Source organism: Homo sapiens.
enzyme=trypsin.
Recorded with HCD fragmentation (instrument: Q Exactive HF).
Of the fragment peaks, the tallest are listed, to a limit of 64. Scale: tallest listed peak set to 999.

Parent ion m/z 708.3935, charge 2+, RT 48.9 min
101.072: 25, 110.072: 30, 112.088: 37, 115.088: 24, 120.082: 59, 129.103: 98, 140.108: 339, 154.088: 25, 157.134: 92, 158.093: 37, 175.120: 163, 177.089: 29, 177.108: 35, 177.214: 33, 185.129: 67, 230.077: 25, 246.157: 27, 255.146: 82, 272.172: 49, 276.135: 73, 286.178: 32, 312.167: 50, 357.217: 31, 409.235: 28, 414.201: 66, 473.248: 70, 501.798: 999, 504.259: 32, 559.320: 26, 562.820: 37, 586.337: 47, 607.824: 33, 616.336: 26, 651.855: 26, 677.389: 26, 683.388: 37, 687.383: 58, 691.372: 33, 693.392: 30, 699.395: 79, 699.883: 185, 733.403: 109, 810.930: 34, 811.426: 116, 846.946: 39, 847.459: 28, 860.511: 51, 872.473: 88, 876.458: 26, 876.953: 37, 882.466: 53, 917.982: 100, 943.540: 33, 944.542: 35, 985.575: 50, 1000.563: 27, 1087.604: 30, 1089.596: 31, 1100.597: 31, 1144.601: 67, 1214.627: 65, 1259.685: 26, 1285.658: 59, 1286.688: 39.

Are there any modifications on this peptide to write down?
Modifications to report: none.

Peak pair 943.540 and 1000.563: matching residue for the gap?
It works out to 57.023, which fits glycine (G) (residue mass 57.021).

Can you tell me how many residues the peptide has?
The peptide has 13 residues.

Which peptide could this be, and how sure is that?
{"IANDIRFLGSGPR": 0.99}

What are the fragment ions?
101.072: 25 ?, 110.072: 30 ?, 112.088: 37 imm. R-NH3, 115.088: 24 ?, 120.082: 59 imm. F, 129.103: 98 ?, 140.108: 339 ?, 154.088: 25 ?, 157.134: 92 a2, 158.093: 37 y1-NH3, 175.120: 163 y1, 177.089: 29 ?, 177.108: 35 ?, 177.214: 33 ?, 185.129: 67 b2, 230.077: 25 int. ND, 246.157: 27 ?, 255.146: 82 y2-NH3, 272.172: 49 y2, 276.135: 73 ?, 286.178: 32 ?, 312.167: 50 y3-NH3, 357.217: 31 ?, 409.235: 28 ?, 414.201: 66 b4, 473.248: 70 y5, 501.798: 999 y9(2+), 504.259: 32 ?, 559.320: 26 y10(2+), 562.820: 37 ?, 586.337: 47 y6, 607.824: 33 y11-NH3(2+), 616.336: 26 y11(2+), 651.855: 26 y12(2+), 677.389: 26 ?, 683.388: 37 b6, 687.383: 58 ?, 691.372: 33 ?, 693.392: 30 ?, 699.395: 79 prec-H2O(2+), 699.883: 185 prec-NH3(2+), 733.403: 109 y7, 810.930: 34 ?, 811.426: 116 ?, 846.946: 39 ?, 847.459: 28 ?, 860.511: 51 ?, 872.473: 88 y8-NH3, 876.458: 26 ?, 876.953: 37 ?, 882.466: 53 ?, 917.982: 100 ?, 943.540: 33 b8, 944.542: 35 b8 isotope, 985.575: 50 y9-NH3, 1000.563: 27 b9, 1087.604: 30 b10, 1089.596: 31 ?, 1100.597: 31 y10-NH3, 1144.601: 67 b11, 1214.627: 65 y11-NH3, 1259.685: 26 ?, 1285.658: 59 y12-NH3, 1286.688: 39 ?.